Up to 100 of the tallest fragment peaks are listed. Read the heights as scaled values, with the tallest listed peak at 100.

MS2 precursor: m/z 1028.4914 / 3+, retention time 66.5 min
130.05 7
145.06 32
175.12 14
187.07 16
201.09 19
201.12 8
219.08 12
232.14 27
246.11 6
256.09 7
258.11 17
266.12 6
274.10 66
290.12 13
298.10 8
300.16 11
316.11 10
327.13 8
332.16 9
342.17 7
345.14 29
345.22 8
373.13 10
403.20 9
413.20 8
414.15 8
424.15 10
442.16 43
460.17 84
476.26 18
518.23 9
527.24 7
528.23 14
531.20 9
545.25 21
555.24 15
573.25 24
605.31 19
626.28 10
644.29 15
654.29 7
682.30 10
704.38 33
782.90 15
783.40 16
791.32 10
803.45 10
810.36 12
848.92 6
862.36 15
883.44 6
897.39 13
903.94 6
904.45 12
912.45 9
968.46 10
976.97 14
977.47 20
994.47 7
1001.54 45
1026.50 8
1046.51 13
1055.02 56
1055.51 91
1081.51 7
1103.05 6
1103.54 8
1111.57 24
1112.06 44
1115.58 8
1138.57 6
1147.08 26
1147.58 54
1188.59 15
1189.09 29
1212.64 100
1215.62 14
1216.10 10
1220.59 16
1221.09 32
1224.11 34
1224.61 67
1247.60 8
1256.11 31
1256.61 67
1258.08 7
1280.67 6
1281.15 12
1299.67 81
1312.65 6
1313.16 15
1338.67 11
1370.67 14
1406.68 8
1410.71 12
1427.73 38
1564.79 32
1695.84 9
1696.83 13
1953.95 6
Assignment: SGEADIAM[+15.9949]AIGVEQMHQSPNPTVVEMIGR - 0.99
Modified residues: oxidation on M8; Mass error: +0.1 ppm; Bond coverage: 26 of 28; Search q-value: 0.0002; Measured neutral mass: 3082.452 Da
Fragment matches:
145.06 → b2
175.12 → y1
187.07 → int. GE
201.09 → int. EA
201.12 → int. TV
219.08 → int. AM[+15.9949]
232.14 → y2
246.11 → a3
256.09 → b3-H2O
258.11 → int. EQ
266.12 → int. HQ
274.10 → b3
290.12 → int. AM[+15.9949]A
298.10 → int. EAD-H2O
300.16 → int. ADI
316.11 → int. EAD
327.13 → b4-H2O
332.16 → int. IAM[+15.9949]
345.14 → b4
345.22 → y3
373.13 → int. GEAD
403.20 → int. IAM[+15.9949]A
442.16 → b5-H2O
460.17 → b5
476.26 → y4
545.25 → a6
555.24 → b6-H2O
573.25 → b6
605.31 → y5
626.28 → b7-H2O
644.29 → b7
704.38 → y6
782.90 → y14 2+
783.40 → y14 2+ isotope
791.32 → b8
803.45 → y7
862.36 → b9
903.94 → y16-NH3 2+
904.45 → y16-NH3 2+ isotope
912.45 → y16 2+
968.46 → y17-NH3 2+
976.97 → y17 2+
977.47 → y17 2+ isotope
1001.54 → y9
1026.50 → y18 2+
1046.51 → y19-NH3 2+
1055.02 → y19 2+
1103.05 → y20-NH3 2+
1111.57 → y20 2+
1112.06 → y20 2+ isotope
1115.58 → y10
1138.57 → y21-NH3 2+
1147.08 → y21 2+
1147.58 → y21 2+ isotope
1188.59 → y22-CH4SO 2+
1189.09 → y22-CH4SO 2+ isotope
1212.64 → y11
1220.59 → y22 2+
1221.09 → y22 2+ isotope
1224.11 → y23-CH4SO 2+
1224.61 → y23-CH4SO 2+ isotope
1247.60 → y23-NH3 2+
1256.11 → y23 2+
1256.61 → y23 2+ isotope
1299.67 → y12
1312.65 → y24 2+
1313.16 → y24 2+ isotope
1410.71 → y13-NH3
1427.73 → y13
1564.79 → y14
1695.84 → y15
1696.83 → y15 isotope

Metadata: For digestion, trypsin was used. Fragment spectra were generated by HCD and measured on Orbitrap Exploris 480.